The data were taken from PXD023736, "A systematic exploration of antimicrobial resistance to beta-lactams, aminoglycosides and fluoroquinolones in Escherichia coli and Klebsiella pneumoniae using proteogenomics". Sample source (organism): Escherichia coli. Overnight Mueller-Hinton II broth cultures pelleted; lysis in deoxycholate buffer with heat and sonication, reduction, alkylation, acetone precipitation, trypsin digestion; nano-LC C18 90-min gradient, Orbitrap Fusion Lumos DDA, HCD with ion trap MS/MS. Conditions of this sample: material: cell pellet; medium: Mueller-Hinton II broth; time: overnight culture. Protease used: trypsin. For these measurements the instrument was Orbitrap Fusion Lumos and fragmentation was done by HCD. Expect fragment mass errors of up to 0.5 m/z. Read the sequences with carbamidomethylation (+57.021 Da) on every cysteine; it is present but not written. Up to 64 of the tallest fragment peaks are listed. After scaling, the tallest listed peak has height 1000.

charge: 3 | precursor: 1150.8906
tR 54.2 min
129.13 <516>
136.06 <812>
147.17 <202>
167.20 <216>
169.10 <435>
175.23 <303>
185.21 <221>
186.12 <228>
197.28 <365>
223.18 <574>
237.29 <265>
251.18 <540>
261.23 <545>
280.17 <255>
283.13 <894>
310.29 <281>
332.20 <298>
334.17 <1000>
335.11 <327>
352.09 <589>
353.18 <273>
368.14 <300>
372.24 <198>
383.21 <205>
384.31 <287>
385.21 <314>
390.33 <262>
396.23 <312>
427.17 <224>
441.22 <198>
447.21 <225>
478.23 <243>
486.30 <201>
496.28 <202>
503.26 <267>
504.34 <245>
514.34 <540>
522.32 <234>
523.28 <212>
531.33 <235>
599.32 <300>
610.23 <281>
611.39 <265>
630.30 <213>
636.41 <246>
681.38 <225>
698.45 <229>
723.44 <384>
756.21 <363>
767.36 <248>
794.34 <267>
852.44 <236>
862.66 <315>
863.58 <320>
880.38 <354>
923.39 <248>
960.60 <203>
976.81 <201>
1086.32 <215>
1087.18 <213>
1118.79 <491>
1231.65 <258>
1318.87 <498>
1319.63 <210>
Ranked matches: {"REAEGSHIM[Oxidation]LGAQNVDLNLSGAFTGETSAAM[Oxidation]LK": "high, 90%"}
Modified residues: oxidation on M9 and oxidation on M31 | Formula: C144H236N42O52S2 | Precursor error: -1.6 ppm | Explained intensity: 24% | Bonds covered: 12 of 32 | Protein: Triosephosphate isomerase (tpiA, P0A860) | Location: 52-84 | Protein's organism: Escherichia coli
Annotated peaks:
ion	m/z
b9(2+)	514.34
a1 or y1-H2O	129.13
b14(2+)	756.21
b8	880.38
b25(3+) or b16(2+)	862.66
b11(2+)	599.32
b7(2+)	384.31
b7	767.36
y9	923.39
y6	636.41
y4	478.23
a8	852.44
y5-H2O	531.33
b6	630.30
y1	147.17
b4	486.30
b18(2+)	976.81